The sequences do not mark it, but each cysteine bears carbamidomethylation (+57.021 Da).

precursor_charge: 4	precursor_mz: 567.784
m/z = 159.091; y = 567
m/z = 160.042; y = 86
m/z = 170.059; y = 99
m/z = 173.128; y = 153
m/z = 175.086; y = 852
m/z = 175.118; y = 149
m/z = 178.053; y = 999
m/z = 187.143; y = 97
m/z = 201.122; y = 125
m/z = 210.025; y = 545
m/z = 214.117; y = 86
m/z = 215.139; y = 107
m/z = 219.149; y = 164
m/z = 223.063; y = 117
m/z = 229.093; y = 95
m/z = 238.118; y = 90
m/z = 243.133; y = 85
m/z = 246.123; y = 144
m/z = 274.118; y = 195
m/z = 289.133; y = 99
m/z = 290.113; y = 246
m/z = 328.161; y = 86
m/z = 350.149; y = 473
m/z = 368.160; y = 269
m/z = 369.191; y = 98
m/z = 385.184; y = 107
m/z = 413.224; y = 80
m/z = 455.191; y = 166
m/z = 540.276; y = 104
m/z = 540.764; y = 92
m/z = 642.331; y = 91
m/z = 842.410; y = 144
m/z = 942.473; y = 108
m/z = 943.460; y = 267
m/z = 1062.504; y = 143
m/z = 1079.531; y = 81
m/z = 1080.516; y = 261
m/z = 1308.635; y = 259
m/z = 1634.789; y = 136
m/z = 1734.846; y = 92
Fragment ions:
159.091 → W immonium
173.128 → a2
175.118 → y1
201.122 → b2
328.161 → int. VNN
369.191 → b3-H2O
413.224 → y3
540.764 → y9 2+
642.331 → y5
842.410 → y7
942.473 → b8-H2O
943.460 → y8
1062.504 → y9-H2O
1080.516 → y9
1308.635 → y11
1734.846 → y15
Rank 1: ISWFVNNVEVHTAQ(deam)TQTHR (95%)
PTMs: deamidation on Q14 | Share of listed intensity explained: 33% | Bond coverage: 9 of 18 | Precursor neutral mass: 2267.107 Da

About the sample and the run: Material from Mus musculus was analysed. Recorded for this sample: strain: C57BL/6J; material: testis; time: 8 weeks of age; extract: calmodulin immunoprecipitation eluate. Protease used: trypsin. For these measurements the instrument was Q Exactive HF. The peak lists were processed by MaxQuant, which moves fragments of known charge to their 1+ m/z.